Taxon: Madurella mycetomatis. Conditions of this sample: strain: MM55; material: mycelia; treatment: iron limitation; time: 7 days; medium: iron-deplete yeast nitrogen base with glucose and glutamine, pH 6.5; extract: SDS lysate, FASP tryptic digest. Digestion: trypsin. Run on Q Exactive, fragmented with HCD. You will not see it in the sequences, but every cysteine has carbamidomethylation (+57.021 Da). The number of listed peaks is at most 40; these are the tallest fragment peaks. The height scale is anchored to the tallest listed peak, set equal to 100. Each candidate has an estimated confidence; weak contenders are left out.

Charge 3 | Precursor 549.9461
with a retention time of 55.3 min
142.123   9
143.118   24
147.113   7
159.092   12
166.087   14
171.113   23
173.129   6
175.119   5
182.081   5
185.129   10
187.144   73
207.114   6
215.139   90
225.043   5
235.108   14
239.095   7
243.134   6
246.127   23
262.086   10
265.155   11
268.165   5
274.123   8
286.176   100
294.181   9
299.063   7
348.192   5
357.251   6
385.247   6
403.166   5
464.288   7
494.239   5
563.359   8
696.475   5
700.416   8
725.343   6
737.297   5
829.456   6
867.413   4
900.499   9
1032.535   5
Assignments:
215.139	b2
187.144	a2
294.181	y2
900.499	y8
700.416	y6
563.359	y5
464.288	y4
147.113	y1
829.456	y7
403.166	int. CLE
Best match: ITCLEMAEHVGIFK
Certainty: 99%
Next best: none found
Mods: only the fixed ones; Elemental formula: C73H118N18O21S2; Theoretical neutral mass: 1646.8160 Da; Error: +0.3 ppm; Backbone bonds with an ion: 8 of 13; Species: Madurella mycetomatis; Precursor neutral mass: 1646.816 Da; Order taken from the database: I1-T2, C3-M6, G11-I12